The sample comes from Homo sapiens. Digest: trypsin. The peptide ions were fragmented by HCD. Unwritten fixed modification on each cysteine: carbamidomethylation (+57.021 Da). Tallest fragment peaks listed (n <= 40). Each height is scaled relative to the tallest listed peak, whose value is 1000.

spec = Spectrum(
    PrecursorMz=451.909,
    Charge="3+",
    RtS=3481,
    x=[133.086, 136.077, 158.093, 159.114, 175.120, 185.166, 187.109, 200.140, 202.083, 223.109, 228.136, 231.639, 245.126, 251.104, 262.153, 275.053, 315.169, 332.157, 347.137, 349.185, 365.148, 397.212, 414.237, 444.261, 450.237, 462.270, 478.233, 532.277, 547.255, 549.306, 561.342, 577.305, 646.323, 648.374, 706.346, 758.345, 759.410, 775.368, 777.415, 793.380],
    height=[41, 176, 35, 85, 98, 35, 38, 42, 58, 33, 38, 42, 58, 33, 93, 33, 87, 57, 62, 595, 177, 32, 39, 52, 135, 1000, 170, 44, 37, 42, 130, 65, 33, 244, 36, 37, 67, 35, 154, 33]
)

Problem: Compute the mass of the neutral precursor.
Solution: It is 1352.705 Da, since (m/z − 1.00728) × 3 gives that value.

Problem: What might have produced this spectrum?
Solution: YSNLVQ(deam)SVLSSR
Confidence: 0.99
Other candidates: -

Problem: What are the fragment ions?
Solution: 175.120 = y1, 262.153 = y2, 349.185 = y3, 462.270 = y4, 231.639 = y4++, 561.342 = y5, 648.374 = y6, 777.415 = y7, 251.104 = b2, 365.148 = b3, 478.233 = b4, 577.305 = b5, 706.346 = b6, 793.380 = b7, 158.093 = y1-NH3, 245.126 = y2-NH3, 332.157 = y3-NH3, 444.261 = y4-H2O, 759.410 = y7-H2O, 347.137 = b3-H2O, 775.368 = b7-H2O, 223.109 = a2, 450.237 = a4, 549.306 = a5, 159.114 = int SV-CO, 187.109 = int SV, 200.140 = int NL-CO, 202.083 = int SN, 228.136 = int NL, 315.169 = int SNL, 414.237 = int SNLV, 136.077 = imm(Y)

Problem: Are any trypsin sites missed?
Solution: No, none.

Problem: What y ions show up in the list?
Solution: y1, y2, y3, y4, y5, y6 and y7.